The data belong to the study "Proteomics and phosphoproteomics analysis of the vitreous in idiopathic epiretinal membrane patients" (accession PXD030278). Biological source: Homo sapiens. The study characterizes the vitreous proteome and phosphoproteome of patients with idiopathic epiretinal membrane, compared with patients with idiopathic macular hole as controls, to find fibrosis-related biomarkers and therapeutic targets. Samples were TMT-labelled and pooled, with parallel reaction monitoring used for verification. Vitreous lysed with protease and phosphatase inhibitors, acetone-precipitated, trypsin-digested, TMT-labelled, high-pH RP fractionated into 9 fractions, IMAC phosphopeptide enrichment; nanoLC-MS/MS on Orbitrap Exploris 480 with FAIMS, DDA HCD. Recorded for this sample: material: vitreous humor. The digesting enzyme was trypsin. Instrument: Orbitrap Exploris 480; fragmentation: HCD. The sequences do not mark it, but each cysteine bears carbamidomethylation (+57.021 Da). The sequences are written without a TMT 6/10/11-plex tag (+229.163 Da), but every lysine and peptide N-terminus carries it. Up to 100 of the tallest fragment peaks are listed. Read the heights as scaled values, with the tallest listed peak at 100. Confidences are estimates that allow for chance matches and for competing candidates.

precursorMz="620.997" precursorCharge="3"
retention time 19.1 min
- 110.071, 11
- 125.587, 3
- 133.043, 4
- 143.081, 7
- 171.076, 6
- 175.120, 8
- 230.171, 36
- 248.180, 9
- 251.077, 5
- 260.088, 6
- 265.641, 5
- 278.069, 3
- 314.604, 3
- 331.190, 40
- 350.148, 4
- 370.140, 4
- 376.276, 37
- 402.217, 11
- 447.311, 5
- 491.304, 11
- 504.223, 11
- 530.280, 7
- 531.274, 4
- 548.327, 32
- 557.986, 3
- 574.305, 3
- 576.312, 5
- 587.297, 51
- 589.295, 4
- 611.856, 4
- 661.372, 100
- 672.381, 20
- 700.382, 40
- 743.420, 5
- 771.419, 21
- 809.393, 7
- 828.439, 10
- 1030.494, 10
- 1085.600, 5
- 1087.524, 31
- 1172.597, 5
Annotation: y1+ +K at 376.276; y2+ +D at 491.304; y3+ +G at 548.327; y4+ +P(ox) at 661.372; y4++ at 331.190; b2+ +GD at 402.217; b3+ +Q at 530.280; b4+ +G at 587.297; b5+ +I at 700.382; b6+ +A at 771.419; b7+ +G at 828.439; b9+ +SD at 1030.494; b10+ +G at 1087.524; a6+ at 743.420; int. P(ox)G-CO at 143.081; int. P(ox)G at 171.076; int. GSD at 260.088; intact tag at 230.171
Shortlist:
1. GDQGIAGSDGLP(ox)GDK (fairly confident, 90%)
Calculated monoisotopic mass: 1859.9631 Da | Intensity explained: 77% | Backbone bonds with an ion: 12 of 14 | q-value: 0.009 | Order not fixed by the main ion series: G1-D2, S8-D9